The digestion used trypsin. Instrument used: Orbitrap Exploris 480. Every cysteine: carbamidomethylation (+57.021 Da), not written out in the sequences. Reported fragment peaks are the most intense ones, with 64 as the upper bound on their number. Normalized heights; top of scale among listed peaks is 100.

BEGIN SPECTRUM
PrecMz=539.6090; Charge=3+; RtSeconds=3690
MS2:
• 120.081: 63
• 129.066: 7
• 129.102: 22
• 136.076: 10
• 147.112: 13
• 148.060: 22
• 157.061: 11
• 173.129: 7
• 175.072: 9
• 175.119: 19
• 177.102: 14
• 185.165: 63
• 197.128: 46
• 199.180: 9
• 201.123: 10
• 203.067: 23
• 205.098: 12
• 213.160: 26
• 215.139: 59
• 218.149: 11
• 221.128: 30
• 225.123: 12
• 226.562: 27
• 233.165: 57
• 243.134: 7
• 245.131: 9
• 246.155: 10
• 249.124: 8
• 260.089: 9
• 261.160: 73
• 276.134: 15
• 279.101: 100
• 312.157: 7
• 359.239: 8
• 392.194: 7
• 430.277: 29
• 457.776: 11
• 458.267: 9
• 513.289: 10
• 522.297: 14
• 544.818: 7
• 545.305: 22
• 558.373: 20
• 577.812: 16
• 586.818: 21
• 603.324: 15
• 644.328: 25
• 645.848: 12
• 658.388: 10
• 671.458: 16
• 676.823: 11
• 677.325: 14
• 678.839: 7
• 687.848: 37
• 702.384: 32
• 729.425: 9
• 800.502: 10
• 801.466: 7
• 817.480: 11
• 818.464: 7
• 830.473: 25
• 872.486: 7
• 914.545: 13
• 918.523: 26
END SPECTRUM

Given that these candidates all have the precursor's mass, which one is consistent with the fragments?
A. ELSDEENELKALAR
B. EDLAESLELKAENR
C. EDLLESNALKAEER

Best fit: A
Per candidate, the matched b and y ions number 14 for A, 1 for B and 1 for C.

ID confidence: firm
Assigned peaks:
mz,ion
175.12,y1
215.14,a2
225.12,b2-H2O
243.13,b2
246.16,y2
312.16,b3-H2O
359.24,y3
430.28,y4
457.78,y8++
513.29,y9-H2O++
522.30,y9++
558.37,y5
577.81,y10-H2O++
586.82,y10++
644.33,y11++
671.46,y6
678.84,y12-H2O++
687.85,y12++
800.50,y7
914.55,y8